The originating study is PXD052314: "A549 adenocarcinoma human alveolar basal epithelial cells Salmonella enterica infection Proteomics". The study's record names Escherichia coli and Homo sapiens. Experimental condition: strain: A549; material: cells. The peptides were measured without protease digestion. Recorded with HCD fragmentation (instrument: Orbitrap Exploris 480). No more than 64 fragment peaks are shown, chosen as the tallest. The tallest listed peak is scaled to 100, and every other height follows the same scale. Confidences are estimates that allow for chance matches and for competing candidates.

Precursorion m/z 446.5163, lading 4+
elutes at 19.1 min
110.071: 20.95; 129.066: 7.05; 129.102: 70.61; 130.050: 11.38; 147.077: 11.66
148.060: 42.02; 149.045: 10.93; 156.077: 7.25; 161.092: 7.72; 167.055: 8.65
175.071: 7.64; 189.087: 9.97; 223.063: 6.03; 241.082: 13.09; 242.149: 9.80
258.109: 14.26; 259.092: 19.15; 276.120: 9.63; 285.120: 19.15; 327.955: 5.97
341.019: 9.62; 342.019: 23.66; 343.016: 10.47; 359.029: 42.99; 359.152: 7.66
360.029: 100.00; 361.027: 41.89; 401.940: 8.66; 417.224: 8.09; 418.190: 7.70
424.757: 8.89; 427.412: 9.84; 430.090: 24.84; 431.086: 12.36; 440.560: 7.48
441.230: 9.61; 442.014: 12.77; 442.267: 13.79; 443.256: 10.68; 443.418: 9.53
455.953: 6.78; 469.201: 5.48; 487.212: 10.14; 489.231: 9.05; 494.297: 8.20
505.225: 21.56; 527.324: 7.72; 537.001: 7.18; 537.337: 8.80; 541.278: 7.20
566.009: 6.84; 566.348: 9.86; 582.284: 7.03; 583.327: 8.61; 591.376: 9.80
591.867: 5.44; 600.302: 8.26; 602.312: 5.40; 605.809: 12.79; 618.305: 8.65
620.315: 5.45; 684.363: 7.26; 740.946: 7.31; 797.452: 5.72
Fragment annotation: 148.060 = y(1) +E | 285.120 = y(2) +H | 583.327 = y(5) +GIK | 684.363 = y(6) +T | 797.452 = y(7) +L | 527.324 = y(9) 2+ +KK | 591.376 = y(10) 2+ +K | 455.953 = y(12) 3+ +AI | 740.946 = y(13) 2+ +D | 494.297 = y(13) 3+ | 537.001 = y(14) 3+ +K | 566.009 = y(15) 3+ +S | 424.757 = y(15) 4+ | 175.071 = b(2) +SS | 418.190 = b(4) +KD | 489.231 = b(5) +A | 602.312 = b(6) +I | 130.050 = y(1)-H2O | 591.867 = b(11)-H2O 2+ | 147.077 = a(2) | 442.014 = parent-H2O 4+ | 442.267 = parent-NH3 4+ | 110.071 = H immonium | 537.337 = y(14) 3+ M+1 | 566.348 = y(15) 3+ M+1
What it could be:
  SSKDAIKKKLTGIKHE: 0.99
Chemical formula: C78H139N23O24 | Theoretical neutral mass: 1782.0363 Da | Share of listed intensity explained: 30% | Bonds covered: 12 of 15 | Observed mass: 1782.036 Da | Order not shown by the fragments: G12-K14